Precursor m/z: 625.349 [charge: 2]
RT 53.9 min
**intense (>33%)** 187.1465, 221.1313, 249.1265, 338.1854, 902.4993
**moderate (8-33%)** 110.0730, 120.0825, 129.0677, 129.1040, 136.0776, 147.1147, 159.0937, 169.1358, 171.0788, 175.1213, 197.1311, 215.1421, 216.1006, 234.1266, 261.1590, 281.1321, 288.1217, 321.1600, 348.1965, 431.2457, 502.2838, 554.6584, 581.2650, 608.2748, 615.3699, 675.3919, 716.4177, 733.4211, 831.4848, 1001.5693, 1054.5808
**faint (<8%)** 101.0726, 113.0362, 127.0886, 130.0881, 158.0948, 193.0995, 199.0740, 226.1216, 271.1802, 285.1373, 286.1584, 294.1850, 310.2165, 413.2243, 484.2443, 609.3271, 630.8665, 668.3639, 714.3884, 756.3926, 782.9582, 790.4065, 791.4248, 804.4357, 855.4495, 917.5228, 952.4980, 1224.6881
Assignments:
- immonium H, 110.0730
- immonium F, 120.0825
- y1-H2O, 129.1040
- y1-NH3, 130.0881
- y1, 147.1147
- immonium W, 159.0937
- internal TL-CO, 187.1465
- internal TL-H2O, 197.1311
- internal TL, 215.1421
- a2, 221.1313
- b2, 249.1265
- internal HF, 285.1373
- internal VW, 286.1584
- y2, 294.1850
- b3, 348.1965
- y3, 431.2457
- y4, 502.2838
- y5, 615.3699
- y6, 716.4177
- y7, 902.4993
- y8, 1001.5693
Interpretation: TFVWTLAHFK
Assignment confidence: 99%
Explained intensity: 54% | Observed mass: 1248.683 Da

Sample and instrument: Experimental condition: material: bacterial cells; medium: meat simulation medium; time: exponential growth phase. Proteolysis was carried out with trypsin. Tandem mass spectra were obtained on Q Exactive HF-X by means of HCD fragmentation.